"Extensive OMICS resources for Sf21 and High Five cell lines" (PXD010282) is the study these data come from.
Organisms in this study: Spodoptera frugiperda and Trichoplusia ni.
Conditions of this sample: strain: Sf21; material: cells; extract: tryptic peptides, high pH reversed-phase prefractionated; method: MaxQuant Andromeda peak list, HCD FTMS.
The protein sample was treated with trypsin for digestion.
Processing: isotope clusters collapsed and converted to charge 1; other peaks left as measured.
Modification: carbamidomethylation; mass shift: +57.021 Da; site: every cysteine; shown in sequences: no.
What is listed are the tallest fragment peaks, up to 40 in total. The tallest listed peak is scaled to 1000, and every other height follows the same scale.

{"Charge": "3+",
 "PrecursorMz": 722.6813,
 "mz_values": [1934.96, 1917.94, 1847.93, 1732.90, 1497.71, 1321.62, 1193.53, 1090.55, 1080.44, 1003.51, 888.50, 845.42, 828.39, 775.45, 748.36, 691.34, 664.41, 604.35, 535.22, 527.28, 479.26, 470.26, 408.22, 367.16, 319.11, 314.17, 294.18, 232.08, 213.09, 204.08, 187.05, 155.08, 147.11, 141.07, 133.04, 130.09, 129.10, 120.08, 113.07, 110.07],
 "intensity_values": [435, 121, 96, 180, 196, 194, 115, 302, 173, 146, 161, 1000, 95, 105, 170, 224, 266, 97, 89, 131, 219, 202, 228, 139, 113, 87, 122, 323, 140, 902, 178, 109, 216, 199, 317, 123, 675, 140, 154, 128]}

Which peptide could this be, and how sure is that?
CASDTYRPELKPGPDANFK
Certainty: firm

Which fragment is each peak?
imm. F: 120.08
y1-18: 129.10
y1-17: 130.09
a1: 133.04
y1: 147.11
internal PG: 155.08
a2: 204.08
internal PD: 213.09
b2: 232.08
y2: 294.18
b3: 319.11
internal PGPD: 367.16
y3: 408.22
y4: 479.26
y6: 691.34
y7: 748.36
y8-17: 828.39
y8: 845.42
b9: 1080.44
b10: 1193.53
b11: 1321.62
y15: 1732.90
y16: 1847.93
y17-17: 1917.94
y17: 1934.96

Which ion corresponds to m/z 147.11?
The identity of the m/z 147.11 peak is y1: the last residue (K), charge 1+.

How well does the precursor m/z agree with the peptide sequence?
The calculated m/z is 722.6810, so the error is +0.4 ppm.

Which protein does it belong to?
Elongator complex protein 3 (SFRICE_002832, A0A2H1VER6, Spodoptera frugiperda), residues 457 to 475 (shared; other genes: 1).

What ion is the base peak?
m/z: 845.42 | Ion: y8 | Description: the last 8 residues (PGPDANFK), charge 1+